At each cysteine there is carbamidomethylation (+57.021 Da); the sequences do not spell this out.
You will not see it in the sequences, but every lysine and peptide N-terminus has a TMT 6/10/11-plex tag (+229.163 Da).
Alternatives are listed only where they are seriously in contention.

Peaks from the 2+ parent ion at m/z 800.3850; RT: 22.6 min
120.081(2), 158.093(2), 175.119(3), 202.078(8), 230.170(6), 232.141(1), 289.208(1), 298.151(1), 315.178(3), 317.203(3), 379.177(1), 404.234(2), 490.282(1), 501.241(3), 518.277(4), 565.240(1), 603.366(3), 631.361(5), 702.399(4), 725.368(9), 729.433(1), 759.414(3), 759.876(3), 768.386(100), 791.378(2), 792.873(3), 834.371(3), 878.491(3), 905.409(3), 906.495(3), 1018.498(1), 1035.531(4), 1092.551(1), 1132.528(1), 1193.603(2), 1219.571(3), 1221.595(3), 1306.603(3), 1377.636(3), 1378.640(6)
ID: SSNLAGFEGEM(ox)GR 99%
Elemental formula: C63[13C]4H107N18[15N]O24S; Calculated mass: 1598.7562 Da; Mass error: -0.4 ppm; Explained intensity: 82%; Bonds covered: 12 of 12; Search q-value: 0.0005; Residues the ladder does not order: none
Fragment annotation:
immonium F: 120.08
y1-NH3: 158.09
y1: 175.12
intact tag: 230.17
y2: 232.14
a1: 289.21
y3-CH4SO: 315.18
b1: 317.20
y3: 379.18
b2: 404.23
a3: 490.28
y5-CH4SO: 501.24
b3: 518.28
y5: 565.24
a4: 603.37
b4: 631.36
b5: 702.40
b6: 759.41
precursor-CH4SO^2+: 768.39
precursor-H2O^2+: 791.38
y8-CH4SO: 834.37
a7: 878.49
y9-CH4SO: 905.41
b7: 906.50
b8-NH3: 1018.50
b8: 1035.53
b9: 1092.55
a10: 1193.60
y12-CH4SO: 1219.57
b10: 1221.60

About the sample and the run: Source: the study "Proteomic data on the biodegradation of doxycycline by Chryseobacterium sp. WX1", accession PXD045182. In terms of species, the sample is from Chryseobacterium sp. P567. Recorded for this sample: strain: WX1; material: cells; time: 24 h; medium: doxycycline degradation medium. The peptides result from digestion with trypsin. Instrument = Orbitrap Exploris 480; fragmentation = HCD.